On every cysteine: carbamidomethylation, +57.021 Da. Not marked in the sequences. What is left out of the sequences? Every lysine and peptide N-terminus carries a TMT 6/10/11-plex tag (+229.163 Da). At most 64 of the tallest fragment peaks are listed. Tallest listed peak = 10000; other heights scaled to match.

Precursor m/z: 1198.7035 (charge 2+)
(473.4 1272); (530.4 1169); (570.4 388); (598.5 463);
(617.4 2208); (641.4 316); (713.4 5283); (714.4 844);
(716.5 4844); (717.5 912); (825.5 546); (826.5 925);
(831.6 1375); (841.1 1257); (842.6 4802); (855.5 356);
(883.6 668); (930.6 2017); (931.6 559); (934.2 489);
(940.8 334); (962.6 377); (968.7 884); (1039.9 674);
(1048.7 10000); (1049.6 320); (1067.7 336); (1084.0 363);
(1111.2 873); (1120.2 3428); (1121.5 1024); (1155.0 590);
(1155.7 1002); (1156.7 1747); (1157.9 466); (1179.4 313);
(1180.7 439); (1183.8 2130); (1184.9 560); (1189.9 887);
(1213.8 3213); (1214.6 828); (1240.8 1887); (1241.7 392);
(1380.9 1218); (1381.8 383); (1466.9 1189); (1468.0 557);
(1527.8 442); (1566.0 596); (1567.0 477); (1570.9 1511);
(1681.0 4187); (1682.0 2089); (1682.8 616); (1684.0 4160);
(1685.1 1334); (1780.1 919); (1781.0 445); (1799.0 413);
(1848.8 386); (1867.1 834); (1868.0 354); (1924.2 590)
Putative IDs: {"APSLDIKGPEVDVSGPK": "99%"}
Calculated monoisotopic mass: 2395.3931 Da
Precursor error: -0.3 ppm
Intensity explained: 82%
Bonds covered: 12 of 16
Protein match: Neuroblast differentiation-associated protein AHNAK (AHNAK, Q09666)
Location: 3324-3340
Organism: Homo sapiens
Neutral mass: 2395.392 Da
Order not shown by the fragments: P2-L4, P9-E10, P16-K17
Fragment annotation:
m/z 473.4: y2
m/z 530.4: y3
m/z 617.4: y4
m/z 716.5: y5
m/z 831.6: y6
m/z 930.6: y7
m/z 1156.7: y9
m/z 1213.8: y10
m/z 1570.9: y11
m/z 1684.0: y12
m/z 842.6: y12 2+
m/z 1799.0: y13
m/z 1048.7: y16 2+
m/z 598.5: b4
m/z 713.4: b5
m/z 826.5: b6
m/z 1183.8: b7
m/z 1240.8: b8
m/z 1466.9: b10
m/z 1566.0: b11
m/z 1681.0: b12
m/z 841.1: b12 2+
m/z 1780.1: b13
m/z 1867.1: b14
m/z 934.2: b14 2+
m/z 1924.2: b15
m/z 962.6: b15 2+
m/z 1155.7: a7
m/z 1189.9: parent-H2O 2+
m/z 714.4: b5 13C
m/z 717.5: y5 13C
m/z 931.6: y7 13C
m/z 1157.9: y9 13C
m/z 1184.9: b7 13C
m/z 1214.6: y10 13C
m/z 1241.7: b8 13C
m/z 1468.0: b10 13C
m/z 1567.0: b11 13C
m/z 1682.0: b12 13C
m/z 1685.1: y12 13C
m/z 1868.0: b14 13C

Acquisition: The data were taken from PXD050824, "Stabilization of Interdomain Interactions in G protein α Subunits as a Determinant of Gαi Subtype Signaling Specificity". The sample derives from Homo sapiens. On-bead tryptic digestion of proximity-labeled proteins, TMT 11-plex labeling, high-pH reversed-phase fractionation into eight fractions; nanoLC C18 50 cm, Orbitrap Fusion with multinotch SPS-MS3 quantitation. Digestion protease: trypsin. The instrument in this experiment was Orbitrap Fusion; ions were fragmented by CID. Expect fragment mass errors of up to 0.5 m/z.